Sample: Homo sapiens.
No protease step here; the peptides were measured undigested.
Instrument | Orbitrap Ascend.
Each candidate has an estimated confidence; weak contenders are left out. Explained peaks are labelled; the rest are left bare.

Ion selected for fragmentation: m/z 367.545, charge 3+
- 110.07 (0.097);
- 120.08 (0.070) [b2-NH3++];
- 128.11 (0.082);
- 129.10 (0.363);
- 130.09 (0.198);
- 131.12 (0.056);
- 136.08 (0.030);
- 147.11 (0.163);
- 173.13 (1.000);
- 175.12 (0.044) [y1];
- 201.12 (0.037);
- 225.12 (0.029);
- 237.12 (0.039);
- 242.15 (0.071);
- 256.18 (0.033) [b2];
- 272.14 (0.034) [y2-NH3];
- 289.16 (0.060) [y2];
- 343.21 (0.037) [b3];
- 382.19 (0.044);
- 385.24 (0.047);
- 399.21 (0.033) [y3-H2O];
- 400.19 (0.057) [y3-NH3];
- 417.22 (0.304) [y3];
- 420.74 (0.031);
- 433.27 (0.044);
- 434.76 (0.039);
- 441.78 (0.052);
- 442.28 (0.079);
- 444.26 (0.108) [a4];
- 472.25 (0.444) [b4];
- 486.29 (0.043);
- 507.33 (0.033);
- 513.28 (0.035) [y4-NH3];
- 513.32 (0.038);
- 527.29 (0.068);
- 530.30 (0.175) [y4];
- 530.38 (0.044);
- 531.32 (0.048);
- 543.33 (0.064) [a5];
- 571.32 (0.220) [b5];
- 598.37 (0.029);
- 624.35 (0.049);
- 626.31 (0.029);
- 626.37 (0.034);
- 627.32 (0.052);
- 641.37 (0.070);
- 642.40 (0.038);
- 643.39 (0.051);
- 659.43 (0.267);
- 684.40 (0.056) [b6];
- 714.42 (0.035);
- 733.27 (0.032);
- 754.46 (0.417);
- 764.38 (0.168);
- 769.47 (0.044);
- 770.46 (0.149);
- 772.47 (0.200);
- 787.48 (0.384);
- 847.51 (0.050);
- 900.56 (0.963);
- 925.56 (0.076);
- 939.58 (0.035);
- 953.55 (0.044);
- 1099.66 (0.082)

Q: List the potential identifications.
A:
  RVSEVLQNR (confidence 0.99)

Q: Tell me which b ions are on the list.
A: b2, b3, b4, b5 and b6.